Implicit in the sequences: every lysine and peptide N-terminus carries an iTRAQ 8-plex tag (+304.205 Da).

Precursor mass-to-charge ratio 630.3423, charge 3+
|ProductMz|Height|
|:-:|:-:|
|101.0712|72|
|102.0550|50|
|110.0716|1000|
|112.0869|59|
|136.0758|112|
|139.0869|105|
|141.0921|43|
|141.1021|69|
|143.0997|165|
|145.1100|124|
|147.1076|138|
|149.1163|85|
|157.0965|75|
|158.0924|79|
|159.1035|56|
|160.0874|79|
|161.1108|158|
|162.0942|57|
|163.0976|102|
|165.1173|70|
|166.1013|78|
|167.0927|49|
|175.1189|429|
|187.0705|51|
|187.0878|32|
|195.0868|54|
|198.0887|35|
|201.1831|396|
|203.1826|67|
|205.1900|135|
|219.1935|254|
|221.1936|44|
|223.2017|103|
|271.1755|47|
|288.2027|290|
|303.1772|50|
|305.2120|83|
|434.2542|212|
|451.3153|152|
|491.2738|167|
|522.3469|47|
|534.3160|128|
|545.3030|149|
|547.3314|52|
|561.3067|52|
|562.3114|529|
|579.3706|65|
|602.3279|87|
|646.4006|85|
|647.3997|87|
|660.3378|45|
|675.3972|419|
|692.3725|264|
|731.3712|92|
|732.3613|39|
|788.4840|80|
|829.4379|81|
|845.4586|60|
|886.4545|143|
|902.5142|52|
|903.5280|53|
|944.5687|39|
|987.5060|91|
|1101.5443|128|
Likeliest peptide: EGALLNTGHFQELR
Match probability: 99%
Elemental formula: C76[13C]7H133N24[15N]O25; Explained intensity: 57%; Cleavages seen: 12 of 13; Measured neutral mass: 1888.005 Da; Order not fixed by the main ion series: Q11-E12
Peak annotations: Q immonium 101.0712, E immonium 102.0550, H immonium 110.0716, R-NH3 immonium 112.0869, y1-NH3 158.0924, internal GH-CO 167.0927, y1 175.1189, internal GH 195.0868, y2-NH3 271.1755, y2 288.2027, tag ion 305.2120, b1 434.2542, b2 491.2738, a3 534.3160, y4 545.3030, b3 562.3114, a4 647.3997, b4 675.3972, y5 692.3725, b5 788.4840, y6 829.4379, y7 886.4545, b6 902.5142, y8 987.5060, y9 1101.5443

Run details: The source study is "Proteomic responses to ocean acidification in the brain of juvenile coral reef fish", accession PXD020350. Species: Acanthochromis polyacanthus. Recorded for this sample: material: whole brain; time: juvenile, 5 weeks old; extract: protein, tryptic peptides, SCX fractionated; mixed channels: control and elevated CO2 (short-term, long-term, inter-generational) for sensitive and tolerant parental phenotypes. The sample was digested using trypsin. Instrument for these spectra: Q Exactive HF.